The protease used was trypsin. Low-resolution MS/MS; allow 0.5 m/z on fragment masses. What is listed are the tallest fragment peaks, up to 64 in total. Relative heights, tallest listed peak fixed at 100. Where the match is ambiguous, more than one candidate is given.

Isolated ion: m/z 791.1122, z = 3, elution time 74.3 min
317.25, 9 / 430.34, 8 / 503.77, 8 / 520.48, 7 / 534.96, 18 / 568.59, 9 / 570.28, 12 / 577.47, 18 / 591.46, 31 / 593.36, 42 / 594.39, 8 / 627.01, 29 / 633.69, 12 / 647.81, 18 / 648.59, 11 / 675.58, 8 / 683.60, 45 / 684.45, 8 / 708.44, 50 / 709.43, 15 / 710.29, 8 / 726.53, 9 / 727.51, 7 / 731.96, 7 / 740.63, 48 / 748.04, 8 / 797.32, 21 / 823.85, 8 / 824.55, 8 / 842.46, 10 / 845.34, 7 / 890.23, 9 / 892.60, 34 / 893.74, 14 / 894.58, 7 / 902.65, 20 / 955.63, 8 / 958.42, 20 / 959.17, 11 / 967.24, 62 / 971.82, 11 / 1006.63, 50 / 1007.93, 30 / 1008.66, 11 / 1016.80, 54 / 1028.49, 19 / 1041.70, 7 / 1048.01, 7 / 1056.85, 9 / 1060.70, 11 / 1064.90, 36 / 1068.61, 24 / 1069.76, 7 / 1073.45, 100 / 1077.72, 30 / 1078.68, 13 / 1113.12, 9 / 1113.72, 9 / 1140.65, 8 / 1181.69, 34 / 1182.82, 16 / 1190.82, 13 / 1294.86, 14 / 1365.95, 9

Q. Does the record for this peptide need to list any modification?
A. The answer is no.

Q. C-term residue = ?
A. Residue: lysine (K).

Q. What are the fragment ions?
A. 317.25 = y3, 430.34 = y4, 593.36 = y5, 708.44 = y6, 892.60 = y8, 1006.63 = y9, 503.77 = y9++, 1077.72 = y10, 1190.82 = y11, 845.34 = y15++, 902.65 = y16++, 967.24 = y17++, 1016.80 = y18++, 1073.45 = y19++, 1068.61 = b9, 534.96 = b9++, 1181.69 = b10, 591.46 = b10++, 1294.86 = b11, 647.81 = b11++, 1365.95 = b12, 683.60 = b12++, 740.63 = b13++, 890.23 = b16++, 971.82 = b17++, 1028.49 = b18++, 1056.85 = b19++, 1113.12 = b20++, 594.39 = y5 isotope, 709.43 = y6 isotope, 893.74 = y8 isotope, 1069.76 = b9 isotope, 1078.68 = y10 isotope, 1182.82 = b10 isotope

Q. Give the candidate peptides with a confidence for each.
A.
- ILLVEDNRDILANLADYLGLK (confidence 99%)